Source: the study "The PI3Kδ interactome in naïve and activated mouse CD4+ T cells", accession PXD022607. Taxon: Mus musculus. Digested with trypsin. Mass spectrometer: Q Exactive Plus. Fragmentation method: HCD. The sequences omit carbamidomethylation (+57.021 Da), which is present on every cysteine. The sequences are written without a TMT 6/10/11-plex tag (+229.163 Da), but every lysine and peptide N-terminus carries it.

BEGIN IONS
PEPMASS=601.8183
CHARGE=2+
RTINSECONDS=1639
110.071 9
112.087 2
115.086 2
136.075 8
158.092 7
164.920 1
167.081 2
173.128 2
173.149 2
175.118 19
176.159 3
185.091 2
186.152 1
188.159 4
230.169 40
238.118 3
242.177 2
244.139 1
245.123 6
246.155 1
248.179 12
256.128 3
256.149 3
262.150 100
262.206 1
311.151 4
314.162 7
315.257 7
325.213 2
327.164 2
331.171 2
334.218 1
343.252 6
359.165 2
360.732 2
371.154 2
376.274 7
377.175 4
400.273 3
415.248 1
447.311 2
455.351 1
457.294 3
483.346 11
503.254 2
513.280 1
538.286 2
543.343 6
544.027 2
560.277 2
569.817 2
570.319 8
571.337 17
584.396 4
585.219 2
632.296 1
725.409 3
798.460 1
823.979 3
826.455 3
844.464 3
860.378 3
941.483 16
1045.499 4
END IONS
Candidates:
1. LGGNPGTN[Deamidated]SR	0.99
PTMs: deamidation on N8
Error: -2.8 ppm
Matched intensity: 66%
Bond coverage: 8 of 9
Source protein: SWI/SNF-related matrix-associated actin-dependent regulator of chromatin subfamily E member 1 (Smarce1, O54941)
Protein's organism: Mus musculus
Order taken from the database: P5-G6
Marked peaks: 175.118 y1, 262.150 y2, 377.175 y3, 632.296 y6, 860.378 y9, 343.252 b1, 400.273 b2, 457.294 b3, 571.337 b4, 725.409 b6, 826.455 b7, 941.483 b8, 158.092 y1-17, 244.139 y2-18, 245.123 y2-17, 359.165 y3-18, 315.257 a1, 543.343 a4, 798.460 a7, 238.118 internal PGT-18, 256.128 internal PGT, 371.154 internal PGTN[Deamidated], 112.087 imm. R-17, 230.169 cleaved tag